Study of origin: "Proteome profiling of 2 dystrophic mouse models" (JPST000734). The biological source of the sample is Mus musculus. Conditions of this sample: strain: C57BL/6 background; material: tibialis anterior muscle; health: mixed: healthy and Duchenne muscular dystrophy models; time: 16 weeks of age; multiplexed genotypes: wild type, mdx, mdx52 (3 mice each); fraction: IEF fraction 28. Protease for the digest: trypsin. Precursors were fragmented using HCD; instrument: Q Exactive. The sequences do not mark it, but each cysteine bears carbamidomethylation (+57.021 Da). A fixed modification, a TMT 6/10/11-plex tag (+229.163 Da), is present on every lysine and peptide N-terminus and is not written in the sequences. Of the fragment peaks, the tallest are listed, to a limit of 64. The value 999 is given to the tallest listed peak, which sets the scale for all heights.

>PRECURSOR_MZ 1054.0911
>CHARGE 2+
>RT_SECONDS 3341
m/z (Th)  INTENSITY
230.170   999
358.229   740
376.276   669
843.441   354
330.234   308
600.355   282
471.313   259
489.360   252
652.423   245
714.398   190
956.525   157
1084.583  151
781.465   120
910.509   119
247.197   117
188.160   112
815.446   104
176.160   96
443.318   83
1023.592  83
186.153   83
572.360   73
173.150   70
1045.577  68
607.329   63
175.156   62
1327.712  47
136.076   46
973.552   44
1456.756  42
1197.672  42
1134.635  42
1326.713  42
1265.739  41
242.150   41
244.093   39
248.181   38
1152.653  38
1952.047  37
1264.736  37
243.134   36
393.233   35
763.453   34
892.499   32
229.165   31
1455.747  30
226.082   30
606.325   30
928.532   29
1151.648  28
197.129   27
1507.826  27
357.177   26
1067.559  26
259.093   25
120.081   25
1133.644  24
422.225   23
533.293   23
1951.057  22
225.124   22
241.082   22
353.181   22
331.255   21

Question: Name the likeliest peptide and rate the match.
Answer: QLENELQLEEYLK, 0.99

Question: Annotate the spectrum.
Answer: 136.076 [immonium Y] | 225.124 [int(LE-H2O)] | 226.082 [int(EN-H2O)] | 230.170 [whole tag] | 241.082 [int(EE-H2O)] | 242.150 [int(LQ)] | 243.134 [int(LE)] | 244.093 [int(EN)] | 259.093 [int(EE)] | 330.234 [a1] | 357.177 [int(LEN)] | 358.229 [b1] | 376.276 [y1] | 443.318 [a2] | 471.313 [b2] | 489.360 [y2] | 572.360 [a3] | 600.355 [b3] | 652.423 [y3] | 714.398 [b4] | 763.453 [y4-H2O] | 781.465 [y4] | 815.446 [a5] | 843.441 [b5] | 892.499 [y5-H2O] | 910.509 [y5] | 928.532 [a6] | 956.525 [b6] | 1023.592 [y6] | 1045.577 [prec-NH3(2+)] | 1067.559 [b7-NH3] | 1084.583 [b7] | 1133.644 [y7-H2O] | 1151.648 [y7] | 1152.653 [y7 M+1] | 1197.672 [b8] | 1264.736 [y8] | 1265.739 [y8 M+1] | 1326.713 [b9] | 1327.712 [b9 M+1] | 1455.747 [b10] | 1456.756 [b10 M+1] | 1507.826 [y10]

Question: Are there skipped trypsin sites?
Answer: None present.

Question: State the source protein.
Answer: Dystrobrevin alpha (Dtna, Q9D2N4), residues 720 to 732.

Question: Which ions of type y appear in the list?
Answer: y1, y2, y3, y4, y5, y6, y7, y8 and y10.

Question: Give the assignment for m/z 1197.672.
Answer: m/z 1197.672 = b8; the first 8 residues (QLENELQL), charge 1+.